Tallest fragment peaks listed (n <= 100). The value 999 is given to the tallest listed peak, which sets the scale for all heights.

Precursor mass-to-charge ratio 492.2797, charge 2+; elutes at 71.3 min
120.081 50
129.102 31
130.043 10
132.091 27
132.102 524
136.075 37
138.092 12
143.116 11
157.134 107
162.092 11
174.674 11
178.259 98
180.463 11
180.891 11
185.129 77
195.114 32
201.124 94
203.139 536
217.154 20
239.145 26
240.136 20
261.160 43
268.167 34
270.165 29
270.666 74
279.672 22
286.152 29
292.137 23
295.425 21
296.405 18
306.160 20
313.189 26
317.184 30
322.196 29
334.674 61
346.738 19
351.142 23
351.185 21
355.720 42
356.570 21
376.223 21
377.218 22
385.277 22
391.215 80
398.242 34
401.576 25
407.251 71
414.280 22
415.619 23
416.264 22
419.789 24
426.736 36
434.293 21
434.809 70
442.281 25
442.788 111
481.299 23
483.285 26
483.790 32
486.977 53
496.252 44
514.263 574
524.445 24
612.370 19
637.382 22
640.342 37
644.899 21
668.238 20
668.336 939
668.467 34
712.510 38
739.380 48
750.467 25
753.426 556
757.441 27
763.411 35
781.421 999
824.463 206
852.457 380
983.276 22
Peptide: ERLDPGLAL (good, 90%)
Monoisotopic mass: 982.5447 Da
Matched intensity: 72%
Cleavages seen: 6 of 8
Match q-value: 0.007
Taxon: Homo sapiens
Fragment annotation:
  132.102 y1
  185.129 y2-18
  203.139 y2
  268.167 int. PGL
  286.152 b2
  306.160 b5(2+)
  334.674 b6(2+)
  391.215 b7(2+)
  426.736 b8(2+)
  496.252 b4-18
  514.263 b4
  640.342 a6
  668.336 b6
  753.426 a7
  763.411 b7-18
  781.421 b7
  824.463 a8
  852.457 b8

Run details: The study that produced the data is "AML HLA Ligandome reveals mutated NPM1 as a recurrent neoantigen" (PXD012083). The biological material was derived from Homo sapiens. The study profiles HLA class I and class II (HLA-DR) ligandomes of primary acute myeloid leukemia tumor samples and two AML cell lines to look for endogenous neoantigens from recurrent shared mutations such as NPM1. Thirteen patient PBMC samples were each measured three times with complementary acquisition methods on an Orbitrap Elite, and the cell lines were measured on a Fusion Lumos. Sample details: clinical group: acute myeloid leukemia; extract: HLA-bound peptides (immunoprecipitation). Which protease was used? None; the peptides were measured undigested. These are HCD spectra.